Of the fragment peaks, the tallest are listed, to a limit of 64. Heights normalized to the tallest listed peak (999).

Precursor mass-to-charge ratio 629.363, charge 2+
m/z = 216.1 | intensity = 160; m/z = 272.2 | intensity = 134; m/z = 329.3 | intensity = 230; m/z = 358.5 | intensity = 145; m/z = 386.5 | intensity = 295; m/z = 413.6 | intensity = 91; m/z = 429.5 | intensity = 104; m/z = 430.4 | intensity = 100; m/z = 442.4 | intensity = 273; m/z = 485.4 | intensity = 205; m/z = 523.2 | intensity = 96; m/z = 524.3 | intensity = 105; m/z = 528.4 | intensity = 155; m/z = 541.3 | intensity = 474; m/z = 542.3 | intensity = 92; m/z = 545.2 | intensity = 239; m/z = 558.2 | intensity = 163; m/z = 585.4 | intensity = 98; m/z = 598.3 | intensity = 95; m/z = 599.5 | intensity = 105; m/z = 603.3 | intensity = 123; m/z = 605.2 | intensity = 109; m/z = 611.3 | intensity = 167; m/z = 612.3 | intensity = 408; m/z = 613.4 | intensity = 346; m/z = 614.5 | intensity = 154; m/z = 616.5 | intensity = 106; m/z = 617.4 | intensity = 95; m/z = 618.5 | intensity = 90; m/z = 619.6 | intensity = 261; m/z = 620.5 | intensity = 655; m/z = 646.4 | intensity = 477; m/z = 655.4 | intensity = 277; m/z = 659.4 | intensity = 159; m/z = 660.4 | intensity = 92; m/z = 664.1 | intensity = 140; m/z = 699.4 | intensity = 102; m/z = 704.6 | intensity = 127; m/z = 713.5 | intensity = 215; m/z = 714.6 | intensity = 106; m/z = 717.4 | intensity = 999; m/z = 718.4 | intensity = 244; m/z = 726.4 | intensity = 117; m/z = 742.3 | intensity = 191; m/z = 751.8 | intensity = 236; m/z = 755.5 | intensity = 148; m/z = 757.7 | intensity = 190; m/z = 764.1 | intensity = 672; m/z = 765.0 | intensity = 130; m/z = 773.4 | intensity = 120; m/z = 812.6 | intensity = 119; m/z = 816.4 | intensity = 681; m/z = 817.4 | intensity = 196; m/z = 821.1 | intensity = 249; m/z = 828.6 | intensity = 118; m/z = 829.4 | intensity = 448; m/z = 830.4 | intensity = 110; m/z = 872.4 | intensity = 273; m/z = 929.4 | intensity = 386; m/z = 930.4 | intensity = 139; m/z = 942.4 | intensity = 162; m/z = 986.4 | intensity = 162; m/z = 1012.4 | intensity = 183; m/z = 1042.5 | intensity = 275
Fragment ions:
- y5, 545.2
- y6, 646.4
- y7, 717.4
- y8, 816.4
- y9, 929.4
- y10, 1042.5
- b2, 216.1
- b3, 329.3
- b4, 442.4
- b5, 541.3
- b6, 612.3
- b7, 713.5
- b8, 828.6
- b10, 1012.4
- b5-H2O, 523.2
- b5-NH3, 524.3
- parent-H2O++, 620.5
- b5 iso1, 542.3
- b7 iso1, 714.6
- y7 iso1, 718.4
- y8 iso1, 817.4
- y9 iso1, 930.4
Assignment: SQILVATDIAAR 99%
Modifications: none | Formula: C54H96N16O18 | Calculated monoisotopic mass: 1256.7089 Da | Intensity explained: 48% | Bonds covered: 8 of 11 | Taxon: Bemisia tabaci | Neutral mass: 1256.711 Da

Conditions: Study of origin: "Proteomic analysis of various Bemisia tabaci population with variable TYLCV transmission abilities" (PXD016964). Source species: Bemisia tabaci. Whole-body proteomes of nine laboratory-reared whitefly populations from two cryptic species (MEAM1 and MED) differing in their ability to transmit Tomato yellow leaf curl virus were compared. The aim was to find insect and bacterial symbiont proteins associated with efficient virus transmission, with three biological and three technical replicates per population. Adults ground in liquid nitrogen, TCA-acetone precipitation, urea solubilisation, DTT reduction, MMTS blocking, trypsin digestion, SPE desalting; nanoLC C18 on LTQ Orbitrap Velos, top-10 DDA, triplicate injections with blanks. Experimental condition: material: whole adult insects; medium: cotton seedlings. Protease for the digest: trypsin. Instrument = LTQ Orbitrap Velos. Expect fragment mass errors of up to 0.5 m/z.